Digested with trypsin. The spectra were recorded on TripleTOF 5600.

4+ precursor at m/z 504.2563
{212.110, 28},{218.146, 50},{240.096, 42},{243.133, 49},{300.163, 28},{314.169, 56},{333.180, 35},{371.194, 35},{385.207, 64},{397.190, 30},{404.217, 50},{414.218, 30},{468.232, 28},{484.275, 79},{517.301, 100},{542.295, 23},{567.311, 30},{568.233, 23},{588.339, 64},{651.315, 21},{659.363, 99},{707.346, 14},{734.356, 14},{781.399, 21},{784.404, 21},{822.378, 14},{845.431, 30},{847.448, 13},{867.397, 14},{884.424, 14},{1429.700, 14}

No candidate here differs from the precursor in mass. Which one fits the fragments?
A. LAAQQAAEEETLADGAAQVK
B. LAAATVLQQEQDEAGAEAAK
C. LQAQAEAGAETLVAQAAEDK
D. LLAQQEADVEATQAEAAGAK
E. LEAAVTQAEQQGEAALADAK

It is E, LEAAVTQAEQQGEAALADAK. Counting the matched b and y ions gives 0 for A, 1 for B, 0 for C, 1 for D and 13 for E.

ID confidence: 99%
What each peak is: y5 (517.30), y7 (659.36), b5 (484.28), b4 (385.21), y6 (588.34), b3 (314.17), y2 (218.15), y4 (404.22), b2 (243.13), internal EAAV (371.19), y3 (333.18), y9-H2O++ (414.22), b6-H2O (567.31), y9 (845.43), y13++ (651.32), y14 (1429.70)